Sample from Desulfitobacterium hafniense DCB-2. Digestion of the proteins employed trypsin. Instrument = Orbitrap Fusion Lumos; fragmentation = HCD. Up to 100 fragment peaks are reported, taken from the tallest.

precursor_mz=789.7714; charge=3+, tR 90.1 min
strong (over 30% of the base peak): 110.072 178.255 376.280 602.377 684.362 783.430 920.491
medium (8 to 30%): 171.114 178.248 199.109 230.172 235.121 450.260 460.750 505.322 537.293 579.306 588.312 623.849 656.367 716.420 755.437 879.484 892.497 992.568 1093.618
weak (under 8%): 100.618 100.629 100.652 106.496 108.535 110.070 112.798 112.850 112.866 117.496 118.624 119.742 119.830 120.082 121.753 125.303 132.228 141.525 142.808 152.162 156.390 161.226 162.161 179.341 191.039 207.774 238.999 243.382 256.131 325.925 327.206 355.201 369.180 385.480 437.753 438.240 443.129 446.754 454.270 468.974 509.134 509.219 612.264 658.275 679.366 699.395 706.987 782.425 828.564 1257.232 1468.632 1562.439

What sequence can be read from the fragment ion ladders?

Neutral mass 2366.292 Da (precursor m/z 789.7714, 3+).

y series, reading in from the C-terminus, initial value water plus a proton (19.018):
y1 376.280: +357.262 = K(+229.16)
y2 505.322: +129.042 = E
y3 602.377: +97.055 = P
y4 716.420: +114.043 = N
y5 879.484: +163.064 = Y
y6 992.568: +113.084 = L/I
y7 1093.618: +101.050 = T
Last y -> MH+ (whole peptide): 1273.68 = an open gap

b ladder, read from the N-terminal end, beginning with a proton (1.007):
b2 450.260: +449.253 = tentatively G + Y, after taking off the terminal +229.16, order unknown
b3 537.293: +87.033 = S
b4 684.362: +147.069 = F
b5 783.430: +99.068 = V
b6 920.491: +137.061 = H

Across the two ladders, b 920.491 to the complement of y 1093.618: 354.20 = an open gap

These singly charged ions give only part of the sequence: {449.253}SFVH{354.20}TLYNPEK[+229.1629]. Each L may be isoleucine.

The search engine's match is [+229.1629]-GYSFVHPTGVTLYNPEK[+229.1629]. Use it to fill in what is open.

449.253 = [+229.1629]-GY (calculated 449.248)
354.20 = PTGV (calculated 354.190)
The peptide's calculated mass is 2366.268 Da.

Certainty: near certain
Peak identities: 783.430 [b5]; 602.377 [y3]; 684.362 [b4]; 110.072 [imm(H)]; 920.491 [b6]; 376.280 [y1]; 230.172 [tag ion]; 879.484 [y5]; 656.367 [a4]; 716.420 [y4]; 537.293 [b3]; 892.497 [a6]; 755.437 [a5]; 588.312 [b9(2+)]; 460.750 [b6(2+)]; 1093.618 [y7]; 235.121 [HP internal]; 199.109 [PT internal]; 171.114 [PT-CO internal]; 505.322 [y2]; 450.260 [b2]; 992.568 [y6]; 579.306 [b9-H2O(2+)]; 355.201 [PTGV internal]; 679.366 [b11-H2O(2+)]; 256.131 [PTG internal]; 699.395 [y4-NH3]; 120.082 [imm(F)]